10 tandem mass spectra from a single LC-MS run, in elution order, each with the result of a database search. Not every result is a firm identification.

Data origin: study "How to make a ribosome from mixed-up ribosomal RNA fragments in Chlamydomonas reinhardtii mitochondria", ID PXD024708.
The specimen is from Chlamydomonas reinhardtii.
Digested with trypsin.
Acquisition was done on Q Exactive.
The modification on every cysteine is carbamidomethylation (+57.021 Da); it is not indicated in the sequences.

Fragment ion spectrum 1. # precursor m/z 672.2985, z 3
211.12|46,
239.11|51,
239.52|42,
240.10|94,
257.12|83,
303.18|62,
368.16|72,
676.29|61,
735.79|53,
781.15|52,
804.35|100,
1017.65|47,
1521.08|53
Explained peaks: 303.18 (y2) | 676.29 (y5) | 804.35 (y6)
Sequences that fit: {"GEQQQQQQQQQDEEQR": "60%", "none of these": "40%"}

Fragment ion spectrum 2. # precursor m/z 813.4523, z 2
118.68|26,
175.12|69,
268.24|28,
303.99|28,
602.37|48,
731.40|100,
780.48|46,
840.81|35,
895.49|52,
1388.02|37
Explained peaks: 175.12 (y1) | 602.37 (y5) | 731.40 (y6) | 780.48 (b7) | 895.49 (b8)
Sequences that fit: {"AVPIRKDDEVQVTR": "90%"}
Monoisotopic mass: 1624.8897 Da
Bonds covered: 4 of 13
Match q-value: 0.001

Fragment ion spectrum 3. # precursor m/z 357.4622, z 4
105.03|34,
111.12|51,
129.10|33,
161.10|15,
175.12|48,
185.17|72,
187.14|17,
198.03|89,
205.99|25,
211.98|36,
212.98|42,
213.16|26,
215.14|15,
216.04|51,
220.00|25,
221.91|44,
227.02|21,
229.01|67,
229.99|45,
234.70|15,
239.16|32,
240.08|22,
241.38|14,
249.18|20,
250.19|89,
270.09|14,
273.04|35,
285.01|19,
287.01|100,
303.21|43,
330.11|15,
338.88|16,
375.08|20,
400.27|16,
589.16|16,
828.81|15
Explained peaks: 175.12 (y1) | 185.17 (a2) | 213.16 (b2) | 303.21 (y2) | 400.27 (y3)
Sequences that fit: {"VLLTLDEKDPKR": "90%"}
Monoisotopic mass: 1425.8191 Da
Bonds covered: 4 of 11
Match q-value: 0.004

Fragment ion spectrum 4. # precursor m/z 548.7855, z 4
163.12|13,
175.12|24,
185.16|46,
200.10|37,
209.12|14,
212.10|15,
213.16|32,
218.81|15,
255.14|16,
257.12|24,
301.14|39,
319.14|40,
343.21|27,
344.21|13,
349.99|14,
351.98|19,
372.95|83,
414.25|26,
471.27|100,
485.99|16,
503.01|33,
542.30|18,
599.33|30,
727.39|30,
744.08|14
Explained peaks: 175.12 (y1) | 185.16 (a2) | 200.10 (int AQ) | 213.16 (b2) | 255.14 (y2-NH3) | 257.12 (int QQ) | 343.21 (y3) | 414.25 (y4) | 471.27 (y5) | 542.30 (y6) | 599.33 (y7) | 727.39 (y9)
Sequences that fit: {"LVAGAEAGAQQQAAAGAGAGAGAAPR": "90%"}
Monoisotopic mass: 2191.1094 Da
Bonds covered: 8 of 25
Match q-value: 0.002

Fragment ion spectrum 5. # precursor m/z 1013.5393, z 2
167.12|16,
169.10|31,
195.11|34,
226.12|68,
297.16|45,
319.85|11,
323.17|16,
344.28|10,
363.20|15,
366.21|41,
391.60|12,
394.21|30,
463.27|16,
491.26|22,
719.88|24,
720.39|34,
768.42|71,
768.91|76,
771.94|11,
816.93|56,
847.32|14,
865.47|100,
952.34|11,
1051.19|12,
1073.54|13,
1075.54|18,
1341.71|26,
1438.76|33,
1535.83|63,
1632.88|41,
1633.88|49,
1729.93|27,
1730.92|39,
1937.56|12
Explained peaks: 167.12 (int PP-CO) | 169.10 (int AP) | 195.11 (int PP) | 226.12 (b3) | 297.16 (b4) | 363.20 (int PAPP) | 366.21 (a5) | 394.21 (b5) | 463.27 (a6) | 491.26 (b6) | 719.88 (y15 2+) | 768.42 (y16 2+) | 768.91 (y16 2+ iso1) | 816.93 (y17 2+) | 865.47 (y18 2+) | 1341.71 (y14) | 1438.76 (y15) | 1535.83 (y16) | 1632.88 (y17) | 1633.88 (y17 iso1) | 1729.93 (y18) | 1730.92 (y18 iso1)
Sequences that fit: {"GAPAPPPPPVASSAVTANPATR": "90%"}
Monoisotopic mass: 2025.0643 Da
Bonds covered: 6 of 21
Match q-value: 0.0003

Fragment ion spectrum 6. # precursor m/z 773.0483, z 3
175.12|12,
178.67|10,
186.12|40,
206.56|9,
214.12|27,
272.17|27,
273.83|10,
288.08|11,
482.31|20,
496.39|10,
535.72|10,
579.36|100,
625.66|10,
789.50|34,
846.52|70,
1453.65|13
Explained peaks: 175.12 (y1) | 186.12 (a2) | 214.12 (b2) | 272.17 (y2) | 482.31 (y4) | 579.36 (y5) | 789.50 (y7) | 846.52 (y8)
Sequences that fit: {"NVDSGSGGGGAGGGGGGGGGVGPLPPLPR": "90%"}
Monoisotopic mass: 2316.1207 Da
Bonds covered: 7 of 28
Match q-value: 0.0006

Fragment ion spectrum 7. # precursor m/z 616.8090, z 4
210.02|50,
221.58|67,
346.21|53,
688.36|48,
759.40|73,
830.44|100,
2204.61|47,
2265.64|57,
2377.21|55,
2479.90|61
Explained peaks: 346.21 (y3) | 688.36 (y6) | 759.40 (y7) | 830.44 (y8)
Sequences that fit: {"VKADRDESSPYAAMLAAQDVAQK": "60%", "none of these": "40%"}

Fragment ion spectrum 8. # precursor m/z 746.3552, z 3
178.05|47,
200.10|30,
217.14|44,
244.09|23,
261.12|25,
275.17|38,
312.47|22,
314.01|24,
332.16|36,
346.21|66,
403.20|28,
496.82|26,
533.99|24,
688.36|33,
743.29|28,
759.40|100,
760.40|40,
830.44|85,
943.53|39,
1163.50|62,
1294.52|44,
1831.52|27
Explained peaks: 200.10 (int AQ) | 261.12 (int PY) | 275.17 (y2) | 332.16 (int PYA) | 346.21 (y3) | 403.20 (int PYAA) | 688.36 (y6) | 743.29 (b7-H2O) | 759.40 (y7) | 830.44 (y8) | 943.53 (y9) | 1163.50 (b11) | 1294.52 (b12)
Sequences that fit: {"ADRDESSPYAAMLAAQDVAQK": "90%"}
Monoisotopic mass: 2236.0430 Da
Bonds covered: 7 of 20
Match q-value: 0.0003

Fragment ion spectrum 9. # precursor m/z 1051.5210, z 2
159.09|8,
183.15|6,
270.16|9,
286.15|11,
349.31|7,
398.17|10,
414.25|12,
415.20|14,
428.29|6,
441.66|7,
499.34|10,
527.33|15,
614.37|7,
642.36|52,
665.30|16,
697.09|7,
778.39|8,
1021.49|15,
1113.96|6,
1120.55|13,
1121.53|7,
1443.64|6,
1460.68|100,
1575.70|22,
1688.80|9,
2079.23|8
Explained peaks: 159.09 (W immonium) | 286.15 (int VW) | 414.25 (b3) | 415.20 (int WLD) | 499.34 (a4) | 527.33 (b4) | 614.37 (a5) | 642.36 (b5) | 665.30 (y6) | 778.39 (y7) | 1021.49 (y9) | 1120.55 (y10) | 1443.64 (y13-NH3) | 1460.68 (y13) | 1575.70 (y14) | 1688.80 (y15)
Sequences that fit: {"KVWLDPNEVNEISMANSR": "90%"}
Monoisotopic mass: 2101.0262 Da
Bonds covered: 7 of 17
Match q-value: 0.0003

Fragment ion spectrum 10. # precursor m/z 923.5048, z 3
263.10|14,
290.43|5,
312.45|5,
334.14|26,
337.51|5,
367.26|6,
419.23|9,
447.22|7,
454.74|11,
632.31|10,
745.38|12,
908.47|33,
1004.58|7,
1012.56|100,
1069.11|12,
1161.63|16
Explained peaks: 263.10 (b2) | 334.14 (b3) | 419.23 (a4) | 447.22 (b4) | 454.74 (y10 2+) | 632.31 (b6) | 745.38 (b7) | 908.47 (y10) | 1012.56 (y22 2+) | 1069.11 (y23 2+) | 1161.63 (y25 2+)
Sequences that fit: {"FDAIGQIPPATRPVAAAALPAAAAHASGR": "60%", "none of these": "40%"}